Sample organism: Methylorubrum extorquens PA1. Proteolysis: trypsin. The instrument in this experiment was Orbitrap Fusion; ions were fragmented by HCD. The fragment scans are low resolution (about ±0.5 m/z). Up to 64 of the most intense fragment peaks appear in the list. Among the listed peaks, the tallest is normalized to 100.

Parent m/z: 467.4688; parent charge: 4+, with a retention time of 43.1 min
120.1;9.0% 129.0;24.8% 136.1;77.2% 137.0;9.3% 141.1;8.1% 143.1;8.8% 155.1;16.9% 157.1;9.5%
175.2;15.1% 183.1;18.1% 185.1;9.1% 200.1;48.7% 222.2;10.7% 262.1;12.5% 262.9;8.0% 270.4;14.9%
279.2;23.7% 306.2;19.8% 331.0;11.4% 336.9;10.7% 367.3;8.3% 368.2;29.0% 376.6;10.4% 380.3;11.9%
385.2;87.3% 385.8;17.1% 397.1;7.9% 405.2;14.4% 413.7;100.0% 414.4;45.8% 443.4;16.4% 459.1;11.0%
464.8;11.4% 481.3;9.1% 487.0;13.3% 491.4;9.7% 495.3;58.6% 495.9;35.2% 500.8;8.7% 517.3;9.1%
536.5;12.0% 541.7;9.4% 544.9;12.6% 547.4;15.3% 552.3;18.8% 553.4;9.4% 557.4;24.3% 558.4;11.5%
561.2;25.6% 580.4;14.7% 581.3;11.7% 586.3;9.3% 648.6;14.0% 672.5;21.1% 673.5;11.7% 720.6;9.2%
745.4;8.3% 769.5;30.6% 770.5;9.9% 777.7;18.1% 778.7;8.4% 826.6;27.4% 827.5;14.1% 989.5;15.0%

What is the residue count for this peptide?
Its length is 16 residues.

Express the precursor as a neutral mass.
1865.846 Da, the result of (m/z minus 1.00728) times 4.

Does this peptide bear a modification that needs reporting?
No modification to report.

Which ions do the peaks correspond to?
136.1 [Y immonium] | 175.2 [y_1] | 200.1 [a_2] | 306.2 [y_2] | 336.9 [y_5++] | 385.2 [y_6++] | 413.7 [y_7++] | 443.4 [y_3] | 495.3 [y_8++] | 544.9 [y_9++] | 557.4 [y_4] | 558.4 [y_4 M+1] | 580.4 [y_10++] | 672.5 [y_5] | 673.5 [y_5 M+1] | 769.5 [y_6] | 770.5 [y_6 M+1] | 826.6 [y_7] | 827.5 [y_7 M+1] | 989.5 [y_8]

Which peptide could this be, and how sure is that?
NLDDHIAVYGPDNHMR 0.99

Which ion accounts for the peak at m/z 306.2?
Assignment for m/z 306.2: y_2, i.e. the last 2 residues (MR), charge 1+.

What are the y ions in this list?
y1, y2, y3, y4, y5, y6, y7, y8, y9 and y10.

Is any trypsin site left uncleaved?
It has none.